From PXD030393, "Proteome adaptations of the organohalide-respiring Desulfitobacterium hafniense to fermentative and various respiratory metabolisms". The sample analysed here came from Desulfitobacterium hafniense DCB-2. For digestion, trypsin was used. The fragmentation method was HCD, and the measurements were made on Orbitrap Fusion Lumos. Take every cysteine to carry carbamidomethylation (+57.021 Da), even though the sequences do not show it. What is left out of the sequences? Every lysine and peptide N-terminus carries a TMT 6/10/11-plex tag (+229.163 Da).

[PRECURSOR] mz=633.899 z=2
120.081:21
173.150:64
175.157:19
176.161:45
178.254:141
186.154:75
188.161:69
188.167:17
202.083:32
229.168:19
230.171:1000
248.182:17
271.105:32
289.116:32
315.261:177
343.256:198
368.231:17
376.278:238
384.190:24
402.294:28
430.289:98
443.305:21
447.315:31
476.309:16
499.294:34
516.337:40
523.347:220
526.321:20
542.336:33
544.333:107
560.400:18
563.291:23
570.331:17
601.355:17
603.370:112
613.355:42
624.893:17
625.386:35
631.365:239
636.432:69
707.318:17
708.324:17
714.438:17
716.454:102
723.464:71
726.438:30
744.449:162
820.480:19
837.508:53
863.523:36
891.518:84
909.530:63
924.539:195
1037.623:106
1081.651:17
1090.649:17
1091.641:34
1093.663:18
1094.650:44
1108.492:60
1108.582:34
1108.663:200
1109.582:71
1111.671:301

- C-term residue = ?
  Lysine, K.

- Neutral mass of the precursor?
  The expression (m/z − 1.00728) × 2 evaluates to 1265.783 Da.

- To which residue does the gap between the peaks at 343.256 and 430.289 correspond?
  Gap 87.033: serine (S), residue mass 87.032.

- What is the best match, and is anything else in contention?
    LSNSLFK: confident

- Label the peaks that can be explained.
  230.171 cleaved tag; 631.365 b4+; 376.278 y1+; 523.347 y2+; 343.256 b1+; 924.539 y6+; 315.261 a1+; 744.449 b5+; 603.370 a4+; 544.333 b3+; 716.454 a5+; 430.289 b2+; 891.518 b6+; 723.464 y4+; 636.432 y3+; 837.508 y5+; 613.355 b4-H2O+; 516.337 a3+; 863.523 a6+; 625.386 precursor-NH3++; 202.083 internal-SN; 289.116 internal-SNS; 271.105 internal-SNS-H2O; 726.438 b5-H2O+; 402.294 a2+; 120.081 F immonium; 526.321 b3-H2O+; 820.480 y5-NH3+; 624.893 precursor-H2O++

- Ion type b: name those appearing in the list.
  b1, b2, b3, b4, b5 and b6.

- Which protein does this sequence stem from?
  PAS modulated sigma54 specific transcriptional regulator, Fis family (Dhaf_1867, B8FQL8), residues 239 to 245.